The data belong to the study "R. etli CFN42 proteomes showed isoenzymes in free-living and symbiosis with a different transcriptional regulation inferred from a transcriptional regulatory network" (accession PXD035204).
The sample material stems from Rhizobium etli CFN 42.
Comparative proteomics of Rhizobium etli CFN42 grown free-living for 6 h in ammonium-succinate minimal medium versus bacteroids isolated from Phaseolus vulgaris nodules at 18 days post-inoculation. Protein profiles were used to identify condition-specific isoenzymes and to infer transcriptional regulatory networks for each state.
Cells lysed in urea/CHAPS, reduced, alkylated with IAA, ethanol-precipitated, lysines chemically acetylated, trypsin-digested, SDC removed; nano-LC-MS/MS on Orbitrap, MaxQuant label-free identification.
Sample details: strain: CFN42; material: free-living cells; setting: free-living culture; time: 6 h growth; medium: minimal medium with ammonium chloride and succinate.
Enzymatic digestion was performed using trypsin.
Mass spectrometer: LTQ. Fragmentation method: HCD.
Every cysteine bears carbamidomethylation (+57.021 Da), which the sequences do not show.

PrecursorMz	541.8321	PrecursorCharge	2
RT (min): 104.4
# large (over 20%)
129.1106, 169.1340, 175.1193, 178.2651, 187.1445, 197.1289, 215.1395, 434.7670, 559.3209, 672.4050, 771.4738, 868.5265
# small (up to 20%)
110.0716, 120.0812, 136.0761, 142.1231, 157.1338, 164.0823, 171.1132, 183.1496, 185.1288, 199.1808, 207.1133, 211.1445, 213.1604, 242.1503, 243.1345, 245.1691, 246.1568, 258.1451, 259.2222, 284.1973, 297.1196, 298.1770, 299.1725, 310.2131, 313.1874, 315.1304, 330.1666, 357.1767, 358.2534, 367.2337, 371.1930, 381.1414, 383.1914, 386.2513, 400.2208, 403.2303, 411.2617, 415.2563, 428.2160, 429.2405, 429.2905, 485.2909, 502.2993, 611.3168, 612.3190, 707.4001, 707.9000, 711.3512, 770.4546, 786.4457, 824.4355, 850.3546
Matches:
* ITPVLGVVER: 0.99
Elemental formula: C49H87N13O14
Intensity explained: 57%
Bonds covered: 8 of 9
Protein match: Probable NTP pyrophosphohydrolase protein, MutT/nudix family (RHE_CH03050, Q2K5R9)
Protein's organism: Rhizobium etli
Identified fragments:
171.1132 int. LG
175.1193 y1
187.1445 a2
197.1289 b2-H2O
213.1604 int. VL
215.1395 b2
284.1973 a3
298.1770 int. TPV
310.2131 int. PVL
367.2337 int. PVLG
403.2303 y3
411.2617 b4
434.7670 y8 2+
485.2909 y9 2+
502.2993 y4
559.3209 y5
672.4050 y6
771.4738 y7
868.5265 y8